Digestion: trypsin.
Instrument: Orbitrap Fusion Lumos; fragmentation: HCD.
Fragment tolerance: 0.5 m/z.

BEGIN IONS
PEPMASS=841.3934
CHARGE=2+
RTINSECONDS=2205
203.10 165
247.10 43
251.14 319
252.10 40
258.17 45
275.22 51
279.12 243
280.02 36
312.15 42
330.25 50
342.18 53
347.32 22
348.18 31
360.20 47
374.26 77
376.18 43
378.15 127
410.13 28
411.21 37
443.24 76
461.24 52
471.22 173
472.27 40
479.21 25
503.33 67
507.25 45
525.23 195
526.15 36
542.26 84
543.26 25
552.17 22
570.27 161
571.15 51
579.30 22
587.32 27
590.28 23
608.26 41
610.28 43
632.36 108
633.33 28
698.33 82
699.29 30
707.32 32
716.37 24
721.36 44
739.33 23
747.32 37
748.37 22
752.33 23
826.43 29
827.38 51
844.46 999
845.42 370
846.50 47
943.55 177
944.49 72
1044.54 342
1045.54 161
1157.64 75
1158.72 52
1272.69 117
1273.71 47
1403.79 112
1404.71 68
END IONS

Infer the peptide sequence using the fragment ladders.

In neutral form, the 2+ precursor at m/z 841.3934 has a mass of 1680.772 Da.

y series | from C-terminus | start H2O + H+ (19.018):
y2 275.22: +256.20 = a gap consistent with K/Q + K/Q
y3 374.26: +99.04 = V
y4 503.33: +129.07 = E
y5 632.36: +129.03 = E
y6 747.32: +114.96 = D
y7 844.46: +97.14 = P
y8 943.55: +99.09 = V
y9 1044.54: +100.99 = T
y10 1157.64: +113.10 = L/I
y11 1272.69: +115.05 = D
y12 1403.79: +131.10 = M
What is left from the last y ion to MH+: 277.99 = a gap that fits D + Y, or F + M, or M + M(+15.99) (order open)

The b series is read from the N-terminus and starts from a proton (1.007):
b2 279.12: +278.11 = a gap that fits D + Y, or F + M, or M + M(+15.99) (order open)
b3 410.13: +131.01 = M
b4 525.23: +115.10 = D
b6 739.33: +214.10 = a gap that fits D + V, or L/I + T (order open)

Result: <278.11>MDLTVPDEEV<256.20>, incomplete where a mass is shown. Each L may be isoleucine.

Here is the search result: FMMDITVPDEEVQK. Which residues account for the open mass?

278.11 = FM (calculated 278.109)
256.20 = QK (calculated 256.154)
Calculated mass 1680.774 Da; observed 1680.772 Da.

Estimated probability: 99%
Ions assigned:
  251.14 a(2)
  258.17 y(2)-NH3
  275.22 y(2)
  279.12 b(2)
  374.26 y(3)
  410.13 b(3)
  503.33 y(4)
  507.25 b(4)-H2O
  525.23 b(4)
  526.15 b(4) M+1
  570.27 y(10)-H2O²⁺
  579.30 y(10)²⁺
  610.28 a(5)
  632.36 y(5)
  633.33 y(5) M+1
  721.36 b(6)-H2O
  739.33 b(6)
  747.32 y(6)
  748.37 y(6) M+1
  826.43 y(7)-H2O
  827.38 y(7)-NH3
  844.46 y(7)
  845.42 y(7) M+1
  943.55 y(8)
  944.49 y(8) M+1
  1044.54 y(9)
  1045.54 y(9) M+1
  1157.64 y(10)
  1158.72 y(10) M+1
  1272.69 y(11)
  1273.71 y(11) M+1
  1403.79 y(12)
  1404.71 y(12) M+1